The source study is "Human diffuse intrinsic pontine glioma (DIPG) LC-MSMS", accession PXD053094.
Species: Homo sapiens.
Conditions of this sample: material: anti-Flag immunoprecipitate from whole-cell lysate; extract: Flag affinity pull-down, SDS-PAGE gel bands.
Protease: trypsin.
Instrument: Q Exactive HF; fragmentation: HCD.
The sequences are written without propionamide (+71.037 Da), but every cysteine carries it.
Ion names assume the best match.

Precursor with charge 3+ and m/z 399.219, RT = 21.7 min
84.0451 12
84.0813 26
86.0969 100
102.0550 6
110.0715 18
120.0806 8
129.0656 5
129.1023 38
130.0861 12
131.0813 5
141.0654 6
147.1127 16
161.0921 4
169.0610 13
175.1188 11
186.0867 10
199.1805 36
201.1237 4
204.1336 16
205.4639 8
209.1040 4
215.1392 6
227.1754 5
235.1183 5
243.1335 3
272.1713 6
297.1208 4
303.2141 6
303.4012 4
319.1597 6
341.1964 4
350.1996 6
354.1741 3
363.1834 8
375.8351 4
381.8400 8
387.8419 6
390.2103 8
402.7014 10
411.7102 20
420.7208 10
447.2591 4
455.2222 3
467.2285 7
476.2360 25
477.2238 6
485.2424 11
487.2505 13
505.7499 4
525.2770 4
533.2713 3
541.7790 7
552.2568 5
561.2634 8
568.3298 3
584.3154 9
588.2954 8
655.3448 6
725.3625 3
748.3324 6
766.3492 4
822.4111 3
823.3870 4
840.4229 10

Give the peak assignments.
- y1 +K, 147.1127
- y2 +G, 204.1336
- y3 +D, 319.1597
- y4 +K, 447.2591
- y5 +H, 584.3154
- y6 +A, 655.3448
- y9 +GGA, 840.4229
- y9++, 420.7208
- y10++ +E, 485.2424
- y11++ +I, 541.7790
- b2 +II, 227.1754
- b11++, 525.2770
- y1-H2O, 129.1023
- y1-NH3, 130.0861
- y9-H2O, 822.4111
- y9-H2O++, 411.7102
- y10-H2O++, 476.2360
- y11-NH3++, 533.2713
- a2, 199.1805
- int(GA), 129.0656
- int(GGA), 186.0867
- int(AH), 209.1040
- int(IE-CO), 215.1392
- int(IE), 243.1335
- imm(E-H2O), 84.0451
- imm(K-NH3), 84.0813
- imm(L/I), 86.0969
- imm(E), 102.0550
- imm(H), 110.0715

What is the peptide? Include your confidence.
IIEGGAAHKDGK 99%

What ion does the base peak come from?
The signal at m/z 86.0969 corresponds to imm(L/I), namely the immonium ion of leucine or isoleucine.

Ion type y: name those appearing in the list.
y1, y2, y3, y4, y5, y6, y9, y10 and y11.

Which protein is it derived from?
Disks large homolog 1 (DLG1, Q12959), residues 353 to 364.

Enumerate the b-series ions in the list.
b2 and b11.